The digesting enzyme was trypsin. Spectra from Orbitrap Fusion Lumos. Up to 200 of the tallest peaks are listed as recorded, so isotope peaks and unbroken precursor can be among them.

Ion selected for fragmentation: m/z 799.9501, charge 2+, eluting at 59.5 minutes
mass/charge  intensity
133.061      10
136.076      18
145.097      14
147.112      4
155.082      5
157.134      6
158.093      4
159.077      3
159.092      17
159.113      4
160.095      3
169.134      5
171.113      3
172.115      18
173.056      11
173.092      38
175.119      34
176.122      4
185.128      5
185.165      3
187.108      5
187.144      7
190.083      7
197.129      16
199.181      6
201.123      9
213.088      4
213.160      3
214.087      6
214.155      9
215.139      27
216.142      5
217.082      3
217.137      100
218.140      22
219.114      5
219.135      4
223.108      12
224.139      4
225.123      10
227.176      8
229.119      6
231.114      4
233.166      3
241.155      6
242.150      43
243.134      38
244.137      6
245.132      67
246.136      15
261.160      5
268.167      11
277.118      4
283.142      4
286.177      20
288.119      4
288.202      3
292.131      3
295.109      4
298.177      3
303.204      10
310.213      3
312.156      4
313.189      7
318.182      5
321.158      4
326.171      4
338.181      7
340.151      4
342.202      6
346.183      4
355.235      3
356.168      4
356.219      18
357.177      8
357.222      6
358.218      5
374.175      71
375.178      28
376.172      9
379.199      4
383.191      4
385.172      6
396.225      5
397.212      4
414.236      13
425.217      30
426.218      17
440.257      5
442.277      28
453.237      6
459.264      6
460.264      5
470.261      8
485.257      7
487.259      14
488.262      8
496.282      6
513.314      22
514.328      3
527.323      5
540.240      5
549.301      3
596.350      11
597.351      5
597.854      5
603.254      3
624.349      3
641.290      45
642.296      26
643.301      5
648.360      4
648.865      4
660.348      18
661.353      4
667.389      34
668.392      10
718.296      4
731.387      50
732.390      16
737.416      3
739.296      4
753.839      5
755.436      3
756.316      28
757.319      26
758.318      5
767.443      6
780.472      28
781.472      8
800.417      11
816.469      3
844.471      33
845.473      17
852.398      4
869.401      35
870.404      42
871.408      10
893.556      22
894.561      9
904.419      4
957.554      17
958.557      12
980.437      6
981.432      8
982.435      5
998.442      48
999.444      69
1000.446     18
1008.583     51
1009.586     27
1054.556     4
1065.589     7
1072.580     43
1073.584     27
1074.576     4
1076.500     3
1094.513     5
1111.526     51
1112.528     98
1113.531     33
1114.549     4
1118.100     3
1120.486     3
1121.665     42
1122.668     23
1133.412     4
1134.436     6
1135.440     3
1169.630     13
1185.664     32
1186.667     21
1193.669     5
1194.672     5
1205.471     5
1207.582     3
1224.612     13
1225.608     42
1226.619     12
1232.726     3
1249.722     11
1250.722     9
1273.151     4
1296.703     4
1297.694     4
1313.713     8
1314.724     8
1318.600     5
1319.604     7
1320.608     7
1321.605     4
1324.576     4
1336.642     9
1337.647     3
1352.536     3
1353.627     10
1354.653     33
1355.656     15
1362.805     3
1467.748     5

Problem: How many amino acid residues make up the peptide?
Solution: The peptide is 15 residues long.

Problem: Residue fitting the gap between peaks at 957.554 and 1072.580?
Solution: The gap comes to 115.026. The residue that fits is aspartate (D), residue mass 115.027.

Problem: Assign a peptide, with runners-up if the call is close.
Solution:
1) TALQLDLLAM[+15.9949]APGLR	0.99

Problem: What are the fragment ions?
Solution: y1 175.119 | y2 288.202 | y4 442.277 | y5 513.314 | y6 660.348 | y7 731.387 | y8 844.471 | y9 957.554 | y10 1072.580 | y11 1185.664 | y12 1313.713 | b2 173.092 | b3 286.177 | b4 414.236 | b5 527.323 | b7 755.436 | y1-NH3 158.093 | y6-CH4SO 596.350 | y7-CH4SO 667.389 | y8-CH4SO 780.472 | y9-CH4SO 893.556 | y10-CH4SO 1008.583 | y11-CH4SO 1121.665 | y12-CH4SO 1249.722 | y12-NH3 1296.703 | y12-H2O^2+ 648.360 | y13-CH4SO 1362.805 | b2-H2O 155.082 | b3-H2O 268.167 | b4-H2O 396.225 | b4-NH3 397.212 | b7-H2O 737.416 | a2 145.097 | internal ALQ 313.189 | internal LDL 342.202 | internal LQL 355.235 | internal QLD 357.177 | internal LQLD 470.261 | y1 iso1 176.122 | y6-CH4SO iso1 597.351 | y12-H2O^2+ iso1 648.865 | y6 iso1 661.353 | y7-CH4SO iso1 668.392 | y7 iso1 732.390 | y8-CH4SO iso1 781.472 | y8 iso1 845.473 | y9-CH4SO iso1 894.561 | y9 iso1 958.557 | y10-CH4SO iso1 1009.586 | y10 iso1 1073.584 | y11-CH4SO iso1 1122.668 | y11 iso1 1186.667 | y12-CH4SO iso1 1250.722 | y12 iso1 1314.724

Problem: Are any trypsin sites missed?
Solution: None.